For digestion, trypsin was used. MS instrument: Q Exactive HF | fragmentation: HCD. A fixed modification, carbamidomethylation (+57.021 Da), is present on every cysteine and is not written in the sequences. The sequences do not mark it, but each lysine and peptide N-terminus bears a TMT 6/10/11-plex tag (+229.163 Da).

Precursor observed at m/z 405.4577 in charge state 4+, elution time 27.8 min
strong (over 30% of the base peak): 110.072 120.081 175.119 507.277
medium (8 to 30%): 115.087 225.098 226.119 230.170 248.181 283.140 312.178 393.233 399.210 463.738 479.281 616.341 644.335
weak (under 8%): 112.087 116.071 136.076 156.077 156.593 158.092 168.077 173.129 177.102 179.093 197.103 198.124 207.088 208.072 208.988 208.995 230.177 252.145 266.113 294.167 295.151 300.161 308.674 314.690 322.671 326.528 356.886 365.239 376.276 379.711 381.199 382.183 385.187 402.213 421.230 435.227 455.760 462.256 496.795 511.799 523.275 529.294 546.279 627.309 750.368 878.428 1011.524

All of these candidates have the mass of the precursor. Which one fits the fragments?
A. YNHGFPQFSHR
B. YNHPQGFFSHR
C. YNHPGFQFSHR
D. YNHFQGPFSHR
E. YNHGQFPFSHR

B; YNHPQGFFSHR.

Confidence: near certain
Identified fragments:
Imm-H	110.072
Imm-R-NH3	112.087
Imm-F	120.081
Imm-Y	136.076
y2 2+	156.593
y1-NH3	158.092
y1	175.119
internal SH-CO	197.103
internal PQ-CO	198.124
internal SH-H2O	207.088
internal SH	225.098
internal PQ	226.119
intact tag	230.170
internal PQG	283.140
y2-H2O	294.167
y2-NH3	295.151
y2	312.178
b3 2+	322.671
a1	365.239
y3-H2O	381.199
y3-NH3	382.183
b1	393.233
y3	399.210
b5 2+	435.227
b6 2+	463.738
a2	479.281
b2	507.277
y4	546.279
a3	616.341
b3-NH3	627.309
b3	644.335
y6	750.368
y7	878.428